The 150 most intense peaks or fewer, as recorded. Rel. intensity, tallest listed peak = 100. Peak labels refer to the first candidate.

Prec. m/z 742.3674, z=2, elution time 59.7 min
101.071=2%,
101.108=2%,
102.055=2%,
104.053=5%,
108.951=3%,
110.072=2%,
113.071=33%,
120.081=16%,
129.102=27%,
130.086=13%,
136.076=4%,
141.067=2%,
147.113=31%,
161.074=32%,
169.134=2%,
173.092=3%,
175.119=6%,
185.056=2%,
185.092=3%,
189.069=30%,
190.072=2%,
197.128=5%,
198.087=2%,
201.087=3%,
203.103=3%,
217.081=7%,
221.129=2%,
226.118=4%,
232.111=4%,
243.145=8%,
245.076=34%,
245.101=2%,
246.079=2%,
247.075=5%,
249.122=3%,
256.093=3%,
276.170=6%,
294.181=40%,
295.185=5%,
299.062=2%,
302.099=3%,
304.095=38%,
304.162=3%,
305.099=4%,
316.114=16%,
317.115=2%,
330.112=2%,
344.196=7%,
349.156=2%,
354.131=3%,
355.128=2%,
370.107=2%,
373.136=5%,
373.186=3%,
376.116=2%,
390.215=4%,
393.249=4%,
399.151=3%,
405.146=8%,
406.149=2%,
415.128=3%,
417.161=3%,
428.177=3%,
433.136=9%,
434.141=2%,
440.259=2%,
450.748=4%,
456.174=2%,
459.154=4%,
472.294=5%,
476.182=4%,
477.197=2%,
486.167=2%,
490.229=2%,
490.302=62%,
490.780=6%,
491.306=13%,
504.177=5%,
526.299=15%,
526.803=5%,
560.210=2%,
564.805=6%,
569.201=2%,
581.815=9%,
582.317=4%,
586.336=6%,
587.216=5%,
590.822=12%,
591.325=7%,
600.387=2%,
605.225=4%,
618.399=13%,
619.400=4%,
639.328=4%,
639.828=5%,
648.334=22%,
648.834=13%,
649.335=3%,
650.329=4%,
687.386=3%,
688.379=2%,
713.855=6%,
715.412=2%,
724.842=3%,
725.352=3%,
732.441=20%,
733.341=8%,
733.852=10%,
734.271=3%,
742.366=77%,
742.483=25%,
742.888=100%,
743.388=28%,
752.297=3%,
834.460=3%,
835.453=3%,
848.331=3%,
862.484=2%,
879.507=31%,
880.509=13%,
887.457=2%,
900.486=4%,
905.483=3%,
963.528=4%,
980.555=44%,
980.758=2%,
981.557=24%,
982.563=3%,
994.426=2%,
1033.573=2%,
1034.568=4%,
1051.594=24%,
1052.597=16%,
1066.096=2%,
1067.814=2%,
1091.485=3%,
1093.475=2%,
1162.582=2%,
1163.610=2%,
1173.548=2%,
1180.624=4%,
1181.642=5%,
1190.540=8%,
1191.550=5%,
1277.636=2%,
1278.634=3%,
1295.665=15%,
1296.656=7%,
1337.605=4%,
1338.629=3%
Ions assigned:
mz,ion
147.113,y1
294.181,y2
393.249,y3
490.302,y4
618.399,y5
732.441,y6
879.507,y7
440.259,y7^2+
980.555,y8
490.780,y8^2+
1051.594,y9
526.299,y9^2+
1180.624,y10
590.822,y10^2+
1295.665,y11
648.334,y11^2+
713.855,y12^2+
189.069,b2
304.095,b3
433.136,b4
504.177,b5
605.225,b6
752.297,b7
994.426,b9
1091.485,b10
1190.540,b11
1337.605,b12
129.102,y1-H2O
130.086,y1-NH3
276.170,y2-H2O
472.294,y4-H2O
715.412,y6-NH3
862.484,y7-NH3
963.528,y8-NH3
1033.573,y9-H2O
1034.568,y9-NH3
1163.610,y10-NH3
581.815,y10-H2O^2+
1277.636,y11-H2O
1278.634,y11-NH3
639.328,y11-H2O^2+
639.828,y11-NH3^2+
415.128,b4-H2O
486.167,b5-H2O
587.216,b6-H2O
734.271,b7-H2O
848.331,b8-H2O
161.074,a2
405.146,a4
476.182,a5
733.852,precursor-NH3^2+
742.366,precursor^2+
169.134,int(PV-CO)
173.092,int(AT)
197.128,int(PV)
201.087,int(EA)
217.081,int(DE-CO)
221.129,int(TF-CO)
243.145,int(NK)
245.076,int(DE)
247.075,int(MD)
249.122,int(TF)
316.114,int(DEA)
344.196,int(PVF)
376.116,int(MDE)
390.215,int(FNK)
417.161,int(DEAT)
101.108,K immonium
102.055,E immonium
104.053,M immonium
120.081,F immonium
190.072,b2 isotope
246.079,int(DE) isotope
295.185,y2 isotope
305.099,b3 isotope
317.115,int(DEA) isotope
406.149,a4 isotope
434.141,b4 isotope
491.306,y4 isotope
526.803,y9^2+ isotope
582.317,y10-H2O^2+ isotope
591.325,y10^2+ isotope
619.400,y5 isotope
648.834,y11^2+ isotope
649.335,y11^2+ 2nd isotope
880.509,y7 isotope
981.557,y8 isotope
982.563,y8 2nd isotope
1052.597,y9 isotope
1191.550,b11 isotope
ID: GMDEATFNKPVFK [0.99]
Molecular formula: C67H102N16O20S | Theoretical neutral mass: 1482.7177 Da | Mass error: +1.7 ppm | Backbone bonds with an ion: 12 of 12 | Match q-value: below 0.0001 | Measured neutral mass: 1482.720 Da | Order taken from the database: none

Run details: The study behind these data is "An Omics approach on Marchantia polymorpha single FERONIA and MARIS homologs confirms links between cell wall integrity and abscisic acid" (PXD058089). Origin (species): Marchantia polymorpha. Recorded for this sample: run type: fraction series; material: thallus with rhizoids; pooled conditions: Tak-1, Tak-2, Mpfer-1, Mpmri-1; extract: strong cation exchange fractionation; fraction: SCX fraction 8. The digestion used trypsin. The instrument was Q Exactive Plus, and the fragmentation method was HCD.